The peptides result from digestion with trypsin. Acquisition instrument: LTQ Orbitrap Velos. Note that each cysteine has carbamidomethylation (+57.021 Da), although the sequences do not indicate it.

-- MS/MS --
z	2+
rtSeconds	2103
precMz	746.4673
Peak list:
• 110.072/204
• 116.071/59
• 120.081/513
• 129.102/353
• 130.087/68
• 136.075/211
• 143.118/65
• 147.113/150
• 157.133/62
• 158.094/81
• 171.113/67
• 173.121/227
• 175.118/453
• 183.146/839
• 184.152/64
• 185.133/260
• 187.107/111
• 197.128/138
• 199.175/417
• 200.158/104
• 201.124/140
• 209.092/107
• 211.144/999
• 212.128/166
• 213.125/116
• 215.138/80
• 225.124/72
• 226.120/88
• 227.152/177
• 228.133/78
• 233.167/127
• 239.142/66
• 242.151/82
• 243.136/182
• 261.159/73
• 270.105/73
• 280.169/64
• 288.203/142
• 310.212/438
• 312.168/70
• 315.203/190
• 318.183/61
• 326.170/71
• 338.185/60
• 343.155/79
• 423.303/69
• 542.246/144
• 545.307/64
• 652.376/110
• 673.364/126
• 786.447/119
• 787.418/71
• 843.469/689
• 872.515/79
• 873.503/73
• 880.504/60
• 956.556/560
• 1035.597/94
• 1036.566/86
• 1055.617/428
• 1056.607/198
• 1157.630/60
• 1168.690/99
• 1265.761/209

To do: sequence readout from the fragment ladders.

Precursor: m/z 746.4673; charge: 2+; neutral mass: 1490.920 Da.

From the C-terminus, the y series, with water plus one proton (19.018) as its origin:
y1 175.118: +156.100 = R
y2 288.203: +113.085 = L/I
y4 545.307: +257.104 = perhaps A + W, or E + Q (order unknown)
y5 673.364: +128.057 = Q
y6 786.447: +113.083 = L/I
y7 843.469: +57.022 = G
y8 956.556: +113.087 = L/I
y9 1055.617: +99.061 = V
y10 1168.690: +113.073 = L/I
y11 1265.761: +97.071 = P
Gap from the last y ion to MH+: 226.17 = perhaps L/I + L/I

Putting the steps together: [226.17 Da]PLVLGLQ[257.104 Da]LR. This is not a full sequence. Leu and Ile weigh the same, so both are written L.

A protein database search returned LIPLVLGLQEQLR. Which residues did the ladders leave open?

LI accounts for the 226.17 gap (calc. 226.168).
EQ accounts for the 257.104 gap (calc. 257.101).
Calculated mass 1490.918 Da; observed 1490.920 Da.

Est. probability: 99%
Labelled peaks:
ion	m/z
y(1)-NH3	158.09
y(1)	175.12
y(2)	288.20
PLV internal	310.21
y(4)	545.31
y(5)	673.36
y(6)	786.45
y(7)	843.47
y(8)	956.56
y(9)	1055.62
y(10)	1168.69
y(11)	1265.76